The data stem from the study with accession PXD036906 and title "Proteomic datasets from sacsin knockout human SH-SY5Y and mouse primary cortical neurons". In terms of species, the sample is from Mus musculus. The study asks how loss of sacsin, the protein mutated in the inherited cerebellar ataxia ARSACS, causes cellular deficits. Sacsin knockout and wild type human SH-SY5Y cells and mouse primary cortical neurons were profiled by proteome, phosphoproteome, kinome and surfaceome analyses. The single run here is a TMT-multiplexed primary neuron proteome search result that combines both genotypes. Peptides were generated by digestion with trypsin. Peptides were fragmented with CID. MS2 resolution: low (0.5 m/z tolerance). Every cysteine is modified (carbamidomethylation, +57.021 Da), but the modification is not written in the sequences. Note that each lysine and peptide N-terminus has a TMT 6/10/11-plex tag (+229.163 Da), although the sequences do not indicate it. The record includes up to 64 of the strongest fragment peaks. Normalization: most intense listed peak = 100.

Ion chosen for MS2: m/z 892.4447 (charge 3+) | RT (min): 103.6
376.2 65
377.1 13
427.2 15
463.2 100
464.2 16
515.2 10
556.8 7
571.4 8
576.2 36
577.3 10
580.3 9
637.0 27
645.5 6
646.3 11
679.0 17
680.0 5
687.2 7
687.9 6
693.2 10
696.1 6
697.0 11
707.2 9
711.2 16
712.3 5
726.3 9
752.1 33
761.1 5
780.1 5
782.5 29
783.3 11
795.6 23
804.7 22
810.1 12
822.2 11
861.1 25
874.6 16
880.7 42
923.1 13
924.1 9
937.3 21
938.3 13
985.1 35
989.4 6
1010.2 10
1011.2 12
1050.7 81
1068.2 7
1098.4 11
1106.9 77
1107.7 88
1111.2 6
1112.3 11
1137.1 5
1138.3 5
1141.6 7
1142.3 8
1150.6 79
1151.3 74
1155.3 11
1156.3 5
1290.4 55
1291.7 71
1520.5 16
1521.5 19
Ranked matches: {"LGDPVYDSTITESMDDMLSK": "confident, 99%"}
Elemental formula: C109[13C]8H189N23[15N]2O41S2; Precursor error: -0.0 ppm; Bonds covered: 13 of 19; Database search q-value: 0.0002; Stretches of unproven order: L1-D3, P4-V5, Y6-D7, S8-I10
Labelled peaks:
  376.2 y1
  377.1 y1 iso1
  463.2 y2
  464.2 y2 iso1
  515.2 b3
  576.2 y3
  577.3 y3 iso1
  637.0 b10-18^2
  646.3 b10^2
  687.2 b11-18^2
  693.2 y10^2 or b5-18
  696.1 b11^2
  707.2 y4
  711.2 b5
  712.3 b5 iso1
  752.1 b12-18^2
  761.1 b12^2
  804.7 b13^2
  822.2 y5
  937.3 y6
  938.3 y6 iso1
  985.1 b16^2
  989.4 b7
  1050.7 b17^2
  1068.2 y7
  1106.9 b18^2
  1141.6 b19-18^2
  1150.6 b19^2
  1155.3 y8
  1156.3 y8 iso1
  1290.4 b10
  1520.5 b12